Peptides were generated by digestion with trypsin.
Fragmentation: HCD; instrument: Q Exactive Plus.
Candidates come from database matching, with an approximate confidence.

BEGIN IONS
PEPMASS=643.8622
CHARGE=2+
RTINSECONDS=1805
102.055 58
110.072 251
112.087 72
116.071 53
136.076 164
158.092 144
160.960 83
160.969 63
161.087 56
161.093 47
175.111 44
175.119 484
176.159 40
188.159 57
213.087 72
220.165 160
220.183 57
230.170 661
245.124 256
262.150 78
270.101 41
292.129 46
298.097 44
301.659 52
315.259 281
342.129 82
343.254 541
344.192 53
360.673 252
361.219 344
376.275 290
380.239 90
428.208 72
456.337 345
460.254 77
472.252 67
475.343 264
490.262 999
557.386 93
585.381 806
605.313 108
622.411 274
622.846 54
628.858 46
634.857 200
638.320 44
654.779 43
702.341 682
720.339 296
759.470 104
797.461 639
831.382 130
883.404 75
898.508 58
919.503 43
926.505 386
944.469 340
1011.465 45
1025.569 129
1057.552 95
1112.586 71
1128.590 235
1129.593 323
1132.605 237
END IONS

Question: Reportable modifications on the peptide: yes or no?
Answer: Yes. The peptide carries the following: a TMT 6/10/11-plex tag on the N-terminus.

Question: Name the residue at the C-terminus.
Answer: The residue is arginine (R).

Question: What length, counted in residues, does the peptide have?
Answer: 9 residues in total.

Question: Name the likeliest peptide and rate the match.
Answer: (tmt)-LLEPDEVSR, very high, 99%

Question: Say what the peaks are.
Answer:
- y4, 490.262
- b3, 585.381
- y6, 702.341
- intact tag, 230.170
- b5, 797.461
- b1, 343.254
- y1, 175.119
- b6, 926.505
- b2, 456.337
- y3, 361.219
- y8, 944.469
- a1, 315.259
- y2-17, 245.124
- precursor-18^2, 634.857
- y1-17, 158.092
- y7, 831.382
- b7, 1025.569
- a3, 557.386
- internal-EPD, 342.129
- y2, 262.150
- imm. R-17, 112.087
- internal-PD, 213.087
- y4-18, 472.252
- imm. E, 102.055
- a6, 898.508
- y3-17, 344.192

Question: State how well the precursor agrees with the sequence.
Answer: Expected m/z 643.8613; deviation +1.4 ppm.